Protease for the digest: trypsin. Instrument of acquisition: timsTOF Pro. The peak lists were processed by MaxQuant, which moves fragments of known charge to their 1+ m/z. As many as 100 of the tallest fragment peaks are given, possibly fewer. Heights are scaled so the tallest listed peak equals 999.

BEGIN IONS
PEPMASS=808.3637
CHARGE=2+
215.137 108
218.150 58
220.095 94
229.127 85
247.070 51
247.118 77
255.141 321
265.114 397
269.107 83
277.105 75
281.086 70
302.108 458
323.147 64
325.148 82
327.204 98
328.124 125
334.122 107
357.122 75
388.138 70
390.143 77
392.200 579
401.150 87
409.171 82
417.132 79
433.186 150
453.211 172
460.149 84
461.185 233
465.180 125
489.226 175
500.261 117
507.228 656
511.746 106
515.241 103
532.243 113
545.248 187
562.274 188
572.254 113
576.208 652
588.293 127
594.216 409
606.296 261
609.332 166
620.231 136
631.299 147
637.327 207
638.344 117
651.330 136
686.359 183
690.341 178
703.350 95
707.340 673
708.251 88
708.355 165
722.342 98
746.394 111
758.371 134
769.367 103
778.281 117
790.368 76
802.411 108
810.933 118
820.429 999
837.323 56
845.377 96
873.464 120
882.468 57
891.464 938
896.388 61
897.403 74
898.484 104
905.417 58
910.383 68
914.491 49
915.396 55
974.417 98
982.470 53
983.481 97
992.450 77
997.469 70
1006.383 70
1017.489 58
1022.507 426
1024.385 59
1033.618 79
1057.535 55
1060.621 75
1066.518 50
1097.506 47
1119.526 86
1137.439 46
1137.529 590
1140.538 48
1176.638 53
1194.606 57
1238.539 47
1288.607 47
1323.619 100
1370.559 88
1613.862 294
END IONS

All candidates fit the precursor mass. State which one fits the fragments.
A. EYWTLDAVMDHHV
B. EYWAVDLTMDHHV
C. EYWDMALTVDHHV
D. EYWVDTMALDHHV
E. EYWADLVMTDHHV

Answer: C
Matched fragment ions of the b and y series: 5 for A, 6 for B, 11 for C, 5 for D and 6 for E.

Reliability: 99%
What each peak is: 215.137 internal LT; 255.141 y2; 265.114 a2; 392.200 y3; 461.185 b3-H2O; 489.226 y4-H2O; 507.228 y4; 511.746 y9²⁺; 576.208 b4-H2O; 588.293 y5-H2O; 594.216 b4; 606.296 y5; 707.340 y6; 778.281 b6-H2O; 802.411 y7-H2O; 820.429 y7; 873.464 y8-H2O; 891.464 y8; 1022.507 y9; 1119.526 y10-H2O; 1137.529 y10; 1323.619 y11